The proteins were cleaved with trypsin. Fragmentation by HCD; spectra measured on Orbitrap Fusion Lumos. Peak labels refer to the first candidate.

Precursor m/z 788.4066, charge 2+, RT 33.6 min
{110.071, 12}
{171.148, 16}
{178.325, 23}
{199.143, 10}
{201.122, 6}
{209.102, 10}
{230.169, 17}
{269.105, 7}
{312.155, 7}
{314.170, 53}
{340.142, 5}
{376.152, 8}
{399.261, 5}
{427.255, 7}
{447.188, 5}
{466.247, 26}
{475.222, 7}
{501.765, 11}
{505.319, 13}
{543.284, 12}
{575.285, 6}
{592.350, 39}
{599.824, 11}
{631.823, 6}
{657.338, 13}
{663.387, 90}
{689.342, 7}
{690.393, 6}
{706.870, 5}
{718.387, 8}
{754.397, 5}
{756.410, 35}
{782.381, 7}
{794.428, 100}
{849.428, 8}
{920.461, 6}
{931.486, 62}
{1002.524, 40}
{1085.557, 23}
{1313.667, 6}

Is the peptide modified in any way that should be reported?
Yes. Modification entry: oxidation on M5 and a TMT 6/10/11-plex tag on K11.

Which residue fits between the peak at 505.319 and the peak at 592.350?
The interval measures 87.031 and matches serine (S), residue mass 87.032.

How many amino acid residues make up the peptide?
12 residues long.

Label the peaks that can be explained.
505.319 -> y2 +K[TMT6plex]E, 592.350 -> y3 +S, 663.387 -> y4 +A, 794.428 -> y5 +M, 931.486 -> y6 +H, 466.247 -> y6 2+, 1002.524 -> y7 +A, 501.765 -> y7 2+, 575.285 -> y8 2+ +M[Oxidation], 631.823 -> y9 2+ +L, 689.342 -> y10 2+ +D, 199.143 -> b2 +VV, 314.170 -> b3 +D, 427.255 -> b4 +L, 782.381 -> b7 +M[Oxidation]AH, 1085.557 -> y8-CH4SO, 543.284 -> y8-CH4SO 2+, 599.824 -> y9-CH4SO 2+, 1313.667 -> y10-CH4SO, 657.338 -> y10-CH4SO 2+, 718.387 -> b7-CH4SO, 849.428 -> b8-CH4SO, 920.461 -> b9-CH4SO, 171.148 -> a2, 399.261 -> a4, 756.410 -> prec-CH4SO 2+, 209.102 -> internal AH, 269.105 -> internal HM, 340.142 -> internal AHM, 376.152 -> internal DLM[Oxidation], 447.188 -> internal DLM[Oxidation]A, 475.222 -> internal VDLM[Oxidation], 110.071 -> imm(H), 230.169 -> intact tag

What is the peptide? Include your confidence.
VVDLM[Oxidation]AHMASK[TMT6plex]E - secure

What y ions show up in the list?
y2, y3, y4, y5, y6, y7, y8, y9 and y10.

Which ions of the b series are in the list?
b2, b3, b4 and b7.

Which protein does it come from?
Glyceraldehyde-3-phosphate dehydrogenase (GAPDH, P04406), residues 324 to 335.

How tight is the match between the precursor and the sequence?
Error -0.8 ppm vs. calculated m/z 788.4072.